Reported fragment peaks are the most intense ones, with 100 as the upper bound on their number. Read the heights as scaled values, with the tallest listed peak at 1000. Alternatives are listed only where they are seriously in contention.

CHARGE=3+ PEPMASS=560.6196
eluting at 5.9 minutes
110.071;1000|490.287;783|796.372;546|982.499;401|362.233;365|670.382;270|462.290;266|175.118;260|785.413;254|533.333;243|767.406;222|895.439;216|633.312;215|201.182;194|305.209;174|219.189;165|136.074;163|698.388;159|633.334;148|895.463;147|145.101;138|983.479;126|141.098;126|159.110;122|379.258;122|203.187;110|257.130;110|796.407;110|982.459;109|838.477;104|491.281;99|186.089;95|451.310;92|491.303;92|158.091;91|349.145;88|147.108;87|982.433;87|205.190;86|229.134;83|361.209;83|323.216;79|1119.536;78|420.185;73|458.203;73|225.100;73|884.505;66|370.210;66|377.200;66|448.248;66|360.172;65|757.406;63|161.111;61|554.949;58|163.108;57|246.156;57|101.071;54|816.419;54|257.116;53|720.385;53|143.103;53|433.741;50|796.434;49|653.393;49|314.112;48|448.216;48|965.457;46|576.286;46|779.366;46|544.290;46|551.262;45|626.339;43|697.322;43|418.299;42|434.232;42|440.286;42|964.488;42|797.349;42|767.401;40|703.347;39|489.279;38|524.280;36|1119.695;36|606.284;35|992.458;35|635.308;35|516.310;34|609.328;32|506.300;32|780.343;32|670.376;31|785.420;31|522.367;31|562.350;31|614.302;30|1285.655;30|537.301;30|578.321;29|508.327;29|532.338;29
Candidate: (itraq8)-GQAHSVYGQAMAR
ID confidence: near certain
Modified residues: an iTRAQ 8-plex tag on the N-terminus; Matched intensity: 51%; Precursor neutral mass: 1678.837 Da; Order not fixed by the main ion series: Q9-A10
Peak annotations: 101.071 Q immonium | 110.071 H immonium | 136.074 Y immonium | 158.091 y1-17 | 175.118 y1 | 186.089 GQ internal | 225.100 HS internal | 246.156 y2 | 360.172 y3-17 | 362.233 b1 | 377.200 y3 | 420.185 YGQA internal | 433.741 b6-18^2 | 434.232 b6-17^2 | 448.216 VYGQ internal | 462.290 a2 | 490.287 b2 | 524.280 b7^2 | 533.333 a3 | 551.262 y10-18^2 | 554.949 precursor-17^3 | 576.286 y5 | 633.312 y6 | 698.388 b4 | 767.406 b5-18 | 785.420 b5 | 796.372 y7 | 884.505 b6 | 895.439 y8 | 965.457 y9-17 | 982.459 y9 | 1119.536 y10 | 1285.655 b10-18

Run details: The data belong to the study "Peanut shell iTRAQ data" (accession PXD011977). The sample material stems from Arachis hypogaea. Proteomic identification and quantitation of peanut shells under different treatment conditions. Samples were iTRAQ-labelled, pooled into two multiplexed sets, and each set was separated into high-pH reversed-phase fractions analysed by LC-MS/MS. Sample conditions: run type: fraction series; material: shell; extract: high-pH reversed-phase peptide fraction; itraq channels: mixed treatment conditions. Digestion was done with trypsin. The experiment used TripleTOF 5600 as its mass spectrometer.